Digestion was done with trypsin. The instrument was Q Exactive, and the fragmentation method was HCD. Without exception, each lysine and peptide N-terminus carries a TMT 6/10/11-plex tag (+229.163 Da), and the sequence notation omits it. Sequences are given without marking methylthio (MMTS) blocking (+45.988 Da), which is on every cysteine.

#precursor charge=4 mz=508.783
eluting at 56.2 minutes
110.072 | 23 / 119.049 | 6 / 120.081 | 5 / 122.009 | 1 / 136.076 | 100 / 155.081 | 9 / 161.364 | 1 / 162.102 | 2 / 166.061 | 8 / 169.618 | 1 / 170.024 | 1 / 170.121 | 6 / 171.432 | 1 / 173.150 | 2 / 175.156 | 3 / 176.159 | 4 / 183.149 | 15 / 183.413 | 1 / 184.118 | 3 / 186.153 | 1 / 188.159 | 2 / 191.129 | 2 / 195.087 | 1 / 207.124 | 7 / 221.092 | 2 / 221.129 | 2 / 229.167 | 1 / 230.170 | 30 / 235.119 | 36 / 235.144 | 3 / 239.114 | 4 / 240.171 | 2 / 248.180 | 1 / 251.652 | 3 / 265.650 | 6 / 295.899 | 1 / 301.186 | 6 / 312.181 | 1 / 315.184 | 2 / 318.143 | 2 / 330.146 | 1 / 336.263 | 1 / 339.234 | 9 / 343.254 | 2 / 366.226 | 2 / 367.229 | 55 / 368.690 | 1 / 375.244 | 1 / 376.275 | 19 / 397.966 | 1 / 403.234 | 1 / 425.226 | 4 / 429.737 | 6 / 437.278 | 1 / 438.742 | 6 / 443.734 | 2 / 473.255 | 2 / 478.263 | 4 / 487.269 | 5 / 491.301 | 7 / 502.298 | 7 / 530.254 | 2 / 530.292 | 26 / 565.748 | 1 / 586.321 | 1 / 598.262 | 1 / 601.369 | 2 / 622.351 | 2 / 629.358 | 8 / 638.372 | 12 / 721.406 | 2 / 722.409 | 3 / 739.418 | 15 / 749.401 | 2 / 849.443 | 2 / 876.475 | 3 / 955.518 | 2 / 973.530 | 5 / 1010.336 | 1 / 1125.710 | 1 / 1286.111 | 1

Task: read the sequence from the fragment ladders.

The precursor has m/z 508.783 and charge 4+, which gives a neutral mass of 2031.103 Da.

Reading the y ions from the C-terminus, with water plus a proton (19.018) as the start:
y1 376.275: +357.257 = K(+229.16)
y2 491.301: +115.026 = D
y3 638.372: +147.071 = F
y4 739.418: +101.046 = T
y5 876.475: +137.057 = H
y6 973.530: +97.055 = P
Spacing between the final y ion and MH+: 1058.58 = a stretch that the mass alone does not identify

b series, N-terminal residue first, counted from a proton (1.007):
b1 367.229: +366.222 = H with the terminal +229.16
b2 530.292: +163.063 = Y
b3 629.358: +99.066 = V
b5 849.443: +220.085 = a gap consistent with G + Y

From b 849.443, y 973.530 and the neutral mass: 210.14 = a gap consistent with L/I + P

Partial sequence: HYV<220.085><210.14>PHTFDK.

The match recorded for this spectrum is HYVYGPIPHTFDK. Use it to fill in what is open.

- YG: calculated 220.085, observed 220.085
- PI: calculated 210.137, observed 210.14
The whole peptide comes to 2031.098 Da, against 2031.103 measured.

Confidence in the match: 99%
Assignments:
m/z 110.072: imm H
m/z 120.081: imm F
m/z 136.076: imm Y
m/z 155.081: internal GP
m/z 184.118: b1(2+)
m/z 207.124: internal PH-CO
m/z 221.092: internal YG
m/z 230.170: intact tag
m/z 235.119: internal PH
m/z 239.114: internal HT
m/z 265.650: b2(2+)
m/z 315.184: b3(2+)
m/z 318.143: internal YGP
m/z 339.234: a1
m/z 367.229: b1
m/z 376.275: y1
m/z 425.226: b5(2+)
m/z 429.737: y5-H2O(2+)
m/z 438.742: y5(2+)
m/z 478.263: y6-H2O(2+)
m/z 487.269: y6(2+)
m/z 491.301: y2
m/z 502.298: a2
m/z 530.292: b2
m/z 598.262: internal PHTFD
m/z 601.369: a3
m/z 629.358: b3
m/z 638.372: y3
m/z 721.406: y4-H2O
m/z 739.418: y4
m/z 849.443: b5
m/z 876.475: y5
m/z 955.518: y6-H2O
m/z 973.530: y6